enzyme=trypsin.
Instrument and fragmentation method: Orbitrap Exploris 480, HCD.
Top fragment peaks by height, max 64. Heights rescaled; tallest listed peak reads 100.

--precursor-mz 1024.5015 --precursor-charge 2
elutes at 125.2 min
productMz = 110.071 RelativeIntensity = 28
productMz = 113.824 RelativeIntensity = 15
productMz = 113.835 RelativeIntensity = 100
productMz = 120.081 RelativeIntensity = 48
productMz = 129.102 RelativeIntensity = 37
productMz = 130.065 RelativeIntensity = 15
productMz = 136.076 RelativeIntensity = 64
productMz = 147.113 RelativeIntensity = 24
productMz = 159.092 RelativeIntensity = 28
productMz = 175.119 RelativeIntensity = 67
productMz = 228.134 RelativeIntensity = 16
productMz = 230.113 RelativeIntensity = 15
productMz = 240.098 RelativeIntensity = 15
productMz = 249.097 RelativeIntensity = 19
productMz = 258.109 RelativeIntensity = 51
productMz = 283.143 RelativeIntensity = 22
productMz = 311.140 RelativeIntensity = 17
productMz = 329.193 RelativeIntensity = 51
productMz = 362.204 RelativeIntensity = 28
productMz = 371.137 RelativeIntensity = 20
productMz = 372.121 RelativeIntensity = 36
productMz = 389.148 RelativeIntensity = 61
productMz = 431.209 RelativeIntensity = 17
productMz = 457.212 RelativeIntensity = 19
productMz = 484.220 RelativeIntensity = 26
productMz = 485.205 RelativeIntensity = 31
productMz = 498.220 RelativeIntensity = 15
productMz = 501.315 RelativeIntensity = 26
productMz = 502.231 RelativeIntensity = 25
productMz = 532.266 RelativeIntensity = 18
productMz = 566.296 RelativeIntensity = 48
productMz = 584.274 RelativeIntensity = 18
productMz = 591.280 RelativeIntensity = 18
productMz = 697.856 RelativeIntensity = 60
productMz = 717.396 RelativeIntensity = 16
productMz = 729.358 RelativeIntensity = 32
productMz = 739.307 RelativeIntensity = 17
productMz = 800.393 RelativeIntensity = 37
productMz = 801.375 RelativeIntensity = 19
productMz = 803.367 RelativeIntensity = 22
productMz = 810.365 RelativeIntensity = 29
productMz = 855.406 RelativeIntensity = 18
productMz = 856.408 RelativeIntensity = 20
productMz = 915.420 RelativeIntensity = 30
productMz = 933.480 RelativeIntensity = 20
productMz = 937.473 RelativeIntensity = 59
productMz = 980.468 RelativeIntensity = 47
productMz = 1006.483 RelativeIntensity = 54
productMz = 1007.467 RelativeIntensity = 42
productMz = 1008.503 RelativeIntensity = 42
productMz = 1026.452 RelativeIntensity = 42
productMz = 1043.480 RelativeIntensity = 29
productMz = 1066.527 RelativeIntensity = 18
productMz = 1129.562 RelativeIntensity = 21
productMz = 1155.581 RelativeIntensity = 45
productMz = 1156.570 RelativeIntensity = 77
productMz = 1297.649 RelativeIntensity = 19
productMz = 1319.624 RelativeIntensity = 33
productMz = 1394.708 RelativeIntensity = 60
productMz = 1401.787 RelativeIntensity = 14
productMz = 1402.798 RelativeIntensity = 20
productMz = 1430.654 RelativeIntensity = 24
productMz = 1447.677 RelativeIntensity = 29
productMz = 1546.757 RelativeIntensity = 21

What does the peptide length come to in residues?
Number of residues: 17.

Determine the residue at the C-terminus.
Lysine, i.e. K.

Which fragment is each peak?
147.113: y1
362.204: y3
566.296: y5
800.393: y7
915.420: y8
1043.480: y9
1156.570: y10
1447.677: y12
1546.757: y13
258.109: b2
389.148: b3
502.231: b4
729.358: b6
1319.624: b11
129.102: y1-H2O
1026.452: y9-NH3
1430.654: y12-NH3
240.098: b2-H2O
371.137: b3-H2O
372.121: b3-NH3
484.220: b4-H2O
485.205: b4-NH3
584.274: b5-NH3
230.113: a2
228.134: internal VQ
120.081: imm. F
136.076: imm. Y

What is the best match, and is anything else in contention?
QEMLVQYLQDAYGFSQK [good]

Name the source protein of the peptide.
Condensin complex subunit 1 (Ncapd2, Q8K2Z4), residues 607 to 623.

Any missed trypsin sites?
None present.

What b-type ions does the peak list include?
b2, b3, b4, b6 and b11.

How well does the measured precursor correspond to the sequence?
The calculated m/z is 1024.4933, so the error is +8.0 ppm.